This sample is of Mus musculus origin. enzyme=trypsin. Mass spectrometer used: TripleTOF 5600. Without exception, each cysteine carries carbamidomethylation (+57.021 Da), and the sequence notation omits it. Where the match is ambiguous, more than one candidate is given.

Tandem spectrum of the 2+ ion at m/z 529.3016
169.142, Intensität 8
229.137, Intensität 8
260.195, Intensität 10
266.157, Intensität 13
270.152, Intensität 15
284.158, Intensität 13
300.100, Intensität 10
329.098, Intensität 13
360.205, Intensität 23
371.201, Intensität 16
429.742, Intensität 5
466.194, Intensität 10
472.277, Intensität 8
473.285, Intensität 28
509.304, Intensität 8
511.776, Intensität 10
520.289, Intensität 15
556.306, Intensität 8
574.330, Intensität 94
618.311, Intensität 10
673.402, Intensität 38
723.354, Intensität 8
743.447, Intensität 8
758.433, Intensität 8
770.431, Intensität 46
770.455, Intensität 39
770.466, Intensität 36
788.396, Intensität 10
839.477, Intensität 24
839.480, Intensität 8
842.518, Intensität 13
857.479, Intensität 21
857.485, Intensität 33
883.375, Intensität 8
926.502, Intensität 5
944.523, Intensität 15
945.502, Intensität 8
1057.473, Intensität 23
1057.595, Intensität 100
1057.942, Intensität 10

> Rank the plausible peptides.
* LSSPVTLNAR 99%

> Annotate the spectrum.
- 574.33: y5
- 770.46: y7
- 673.40: y6
- 857.49: y8
- 473.29: y4
- 839.48: y8-H2O
- 360.21: y3
- 944.52: y9
- 926.50: y9-H2O

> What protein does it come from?
trypsin (Prss1, Q9Z1R9), residues 113 to 122; it is shared, with other genes numbering 5.

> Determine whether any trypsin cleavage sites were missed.
The peptide contains none.